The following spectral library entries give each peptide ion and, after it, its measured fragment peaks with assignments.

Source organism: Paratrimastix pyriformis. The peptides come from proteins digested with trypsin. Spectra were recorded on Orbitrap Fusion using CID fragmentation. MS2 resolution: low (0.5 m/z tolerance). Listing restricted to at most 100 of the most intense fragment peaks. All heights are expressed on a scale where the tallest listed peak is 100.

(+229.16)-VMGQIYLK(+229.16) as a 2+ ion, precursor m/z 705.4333
-----
(230.29, 40)
(301.29, 21) [a1]
(328.24, 4)
(329.28, 51) [b1]
(376.27, 67) [y1]
(377.17, 4) [y1 isotope]
(397.69, 10)
(430.29, 7)
(432.24, 6) [a2]
(447.14, 4)
(460.32, 25) [b2]
(473.19, 5)
(489.32, 42) [y2 or a3]
(490.13, 5)
(491.28, 4)
(501.31, 8)
(503.74, 5)
(517.31, 17) [b3]
(534.27, 5)
(536.22, 11)
(539.18, 11)
(590.51, 4)
(596.28, 8)
(600.31, 5)
(617.31, 13) [a4]
(618.26, 4)
(623.42, 16)
(626.09, 5)
(626.75, 6)
(627.98, 7)
(628.97, 5)
(631.63, 5)
(637.30, 6)
(638.43, 4)
(642.41, 4)
(643.16, 5)
(644.14, 5)
(645.43, 71) [b4]
(646.85, 6)
(652.36, 79) [y3]
(653.33, 9) [y3 isotope]
(657.43, 7)
(658.94, 4)
(663.48, 12)
(665.05, 6)
(668.59, 5)
(669.78, 52)
(673.90, 20)
(682.29, 4)
(683.99, 26)
(687.20, 8)
(688.04, 12)
(689.67, 13)
(692.29, 5)
(693.07, 5)
(693.90, 49)
(695.24, 7)
(696.21, 19)
(697.00, 30)
(730.38, 8)
(738.41, 25)
(747.00, 4)
(747.91, 4)
(752.38, 6)
(758.38, 48) [b5]
(759.52, 5) [b5 isotope]
(765.49, 31) [y4]
(768.30, 4)
(772.67, 4)
(777.02, 4)
(781.80, 17)
(811.50, 5)
(814.81, 5)
(825.37, 17)
(842.22, 4)
(848.09, 4)
(852.85, 14)
(861.65, 8)
(876.25, 6)
(891.22, 5)
(893.46, 20) [y5]
(897.37, 4)
(899.42, 5)
(921.57, 45) [b6]
(950.51, 46) [y6]
(951.27, 14)
(980.53, 5)
(1034.64, 35) [b7]
(1038.55, 5)
(1052.57, 9)
(1081.72, 100) [y7]
(1180.76, 22)
(1199.62, 5)
(1234.81, 4)
(1237.75, 4)
(1251.71, 26)
(1252.85, 61)
(1253.98, 12)
(1254.88, 46)
(1255.82, 27)
-----
Reliability: 0.99

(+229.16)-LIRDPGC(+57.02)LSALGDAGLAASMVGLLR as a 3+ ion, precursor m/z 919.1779
-----
(315.20, 7)
(364.38, 41) [b4^2]
(447.19, 7)
(458.24, 7) [y4]
(480.73, 8)
(521.20, 8)
(557.47, 8) [y5]
(577.84, 7) [b8^2]
(612.19, 6)
(613.07, 9)
(621.52, 19) [b9^2]
(630.17, 10)
(631.60, 7)
(642.77, 9)
(656.84, 49)
(658.07, 12)
(689.25, 9)
(699.19, 9)
(701.09, 7)
(710.41, 7) [b4-NH3]
(713.09, 17)
(713.83, 26)
(727.54, 27) [b4]
(728.93, 8)
(740.59, 9)
(742.34, 41) [b12^2]
(750.96, 11)
(762.39, 6)
(769.46, 8)
(775.59, 18) [y7]
(786.24, 7)
(790.52, 11) [b13-H2O^2]
(798.56, 11)
(799.26, 53) [b13^2 or y24-H2O^3]
(799.96, 73)
(805.37, 6)
(812.79, 7)
(814.16, 12)
(814.84, 14)
(833.70, 6)
(834.97, 40) [b14^2]
(836.09, 11)
(845.39, 32)
(846.27, 40)
(847.33, 27)
(853.10, 10)
(863.72, 100) [b15^2]
(871.27, 7)
(875.20, 8)
(883.38, 7)
(884.75, 13)
(887.31, 9)
(888.85, 7)
(895.40, 14)
(899.48, 11)
(901.12, 13)
(902.57, 14)
(903.52, 9)
(906.00, 6)
(907.71, 25)
(930.02, 12)
(954.05, 9)
(955.80, 38) [b17^2]
(957.10, 7)
(990.89, 9)
(991.80, 12)
(1006.13, 16)
(1010.17, 8)
(1015.21, 16) [y21^2]
(1018.58, 8)
(1030.67, 9) [y10]
(1031.52, 10)
(1034.81, 9) [b19^2]
(1038.69, 7)
(1049.98, 6)
(1061.45, 7)
(1087.68, 36) [y11]
(1088.60, 26) [y11 isotope]
(1090.31, 8)
(1091.56, 8)
(1104.48, 7)
(1128.50, 12)
(1135.59, 10)
(1150.14, 8)
(1158.69, 35) [y12]
(1159.77, 33)
(1178.08, 16) [b22^2]
(1179.86, 8)
(1183.74, 11)
(1242.78, 8)
(1273.75, 16) [y13]
(1274.63, 15) [y13 isotope]
(1299.76, 12)
(1300.49, 19)
(1301.73, 14)
(1312.90, 7)
(1330.79, 35) [y14]
(1331.94, 36) [y14 isotope]
(1334.90, 8)
(1443.86, 9) [y15]
-----
Reliability: 0.99